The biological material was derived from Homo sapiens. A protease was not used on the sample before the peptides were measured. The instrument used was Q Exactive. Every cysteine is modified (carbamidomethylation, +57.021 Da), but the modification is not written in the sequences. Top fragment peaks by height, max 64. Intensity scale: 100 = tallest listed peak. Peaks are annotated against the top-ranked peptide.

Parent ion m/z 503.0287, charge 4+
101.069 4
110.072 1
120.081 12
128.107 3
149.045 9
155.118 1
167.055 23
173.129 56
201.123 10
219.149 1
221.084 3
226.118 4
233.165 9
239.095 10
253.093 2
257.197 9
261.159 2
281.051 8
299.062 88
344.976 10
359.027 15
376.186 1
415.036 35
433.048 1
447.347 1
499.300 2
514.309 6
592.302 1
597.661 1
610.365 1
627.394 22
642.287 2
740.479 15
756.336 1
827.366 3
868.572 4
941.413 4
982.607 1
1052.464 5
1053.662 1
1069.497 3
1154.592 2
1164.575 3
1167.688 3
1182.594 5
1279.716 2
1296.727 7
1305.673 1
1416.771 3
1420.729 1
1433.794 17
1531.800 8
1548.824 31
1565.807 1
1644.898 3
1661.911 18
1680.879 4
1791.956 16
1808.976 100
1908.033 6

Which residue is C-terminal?
Lysine (K).

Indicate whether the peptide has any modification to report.
No, nothing to report.

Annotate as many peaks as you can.
110.072 (imm H) | 120.081 (imm F) | 173.129 (a2) | 201.123 (b2) | 233.165 (internal FL-CO) | 253.093 (internal DH) | 261.159 (internal FL) | 376.186 (internal FLD) | 514.309 (y4) | 610.365 (y5-NH3) | 627.394 (y5) | 740.479 (y6) | 868.572 (y7) | 982.607 (y8) | 1053.662 (y9) | 1167.688 (y10) | 1279.716 (y11-NH3) | 1296.727 (y11) | 1416.771 (y12-NH3) | 1433.794 (y12) | 1531.800 (y13-NH3) | 1548.824 (y13) | 1644.898 (y14-NH3) | 1661.911 (y14) | 1791.956 (y15-NH3) | 1808.976 (y15) | 1908.033 (y16)

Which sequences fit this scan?
TVFLDHENANKILNRPK
Estimated confidence: 99%

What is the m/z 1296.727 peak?
Peak at m/z 1296.727, assigned y11: the last 11 residues (ENANKILNRPK), charge 1+.

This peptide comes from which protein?
Coagulation factor IX (F9, P00740), residues 29 to 45.

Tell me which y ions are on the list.
y4, y5, y6, y7, y8, y9, y10, y11, y12, y13, y14, y15 and y16.